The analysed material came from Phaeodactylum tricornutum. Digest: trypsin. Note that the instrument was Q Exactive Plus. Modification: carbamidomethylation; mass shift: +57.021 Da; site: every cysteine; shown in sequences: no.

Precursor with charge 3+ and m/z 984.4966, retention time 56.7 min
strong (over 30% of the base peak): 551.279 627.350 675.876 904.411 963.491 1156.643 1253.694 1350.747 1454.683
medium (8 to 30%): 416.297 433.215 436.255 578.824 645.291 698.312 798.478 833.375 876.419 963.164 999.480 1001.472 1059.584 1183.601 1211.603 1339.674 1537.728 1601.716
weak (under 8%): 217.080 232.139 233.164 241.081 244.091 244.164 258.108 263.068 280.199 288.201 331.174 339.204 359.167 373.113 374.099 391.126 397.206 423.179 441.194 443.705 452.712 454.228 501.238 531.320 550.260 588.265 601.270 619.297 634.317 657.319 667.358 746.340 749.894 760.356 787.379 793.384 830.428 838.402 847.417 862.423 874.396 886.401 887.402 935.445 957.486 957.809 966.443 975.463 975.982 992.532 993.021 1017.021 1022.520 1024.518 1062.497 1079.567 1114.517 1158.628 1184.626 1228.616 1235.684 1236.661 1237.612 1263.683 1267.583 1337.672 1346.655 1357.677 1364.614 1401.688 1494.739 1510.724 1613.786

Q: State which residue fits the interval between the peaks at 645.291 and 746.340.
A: gap=101.049; residue=threonine (T); residue mass=101.048

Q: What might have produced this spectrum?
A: (ac)-SFRPDTSAPPIQDM(ox)PPPGGFPAVDLKR
ID confidence: near certain, 99%

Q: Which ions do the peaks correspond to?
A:
904.411 b8
675.876 y13^2+
627.350 y12^2+
1350.747 y13
1253.694 y12
1454.683 b13
1156.643 y11
551.279 int(PPIQD)
963.491 prec-CH4SO^3+ M+1
1601.716 b14
1211.603 b11
798.478 y7
963.164 prec-CH4SO^3+
416.297 y3
1183.601 a11
876.419 a8
698.312 int(PPIQDM(ox))
1537.728 b14-CH4SO
578.824 y11^2+
645.291 b5
433.215 b3
436.255 int(PPIQ)
1339.674 b12
1001.472 b9
833.375 b7
1059.584 y10
391.126 int(QDM(ox))
966.443 b18-H2O^2+
1024.518 y19^2+
244.091 int(QD)
443.705 b8-H2O^2+
531.320 y4
992.532 y19-CH4SO^2+
1235.684 y12-H2O
454.228 int(PIQD)
1236.661 y12-NH3
217.080 int(DT)
886.401 b8-H2O
339.204 int(PIQ)
263.068 int(DM(ox))
501.238 b9^2+
862.423 y16-NH3^2+
359.167 int(PGGF)
746.340 b6
975.463 b18^2+
452.712 b8^2+
667.358 y13-NH3^2+

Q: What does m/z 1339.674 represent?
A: m/z 1339.674 is labelled b12, which refers to the first 12 residues (SFRPDTSAPPIQ), charge 1+.

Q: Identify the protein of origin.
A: NADH dehydrogenase [ubiquinone] 1 alpha subcomplex subunit 13 (PHATRDRAFT_28620, B7G3W2), residues 2 to 28.

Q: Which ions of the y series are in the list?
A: y3, y4, y7, y10, y11, y12, y13 and y19.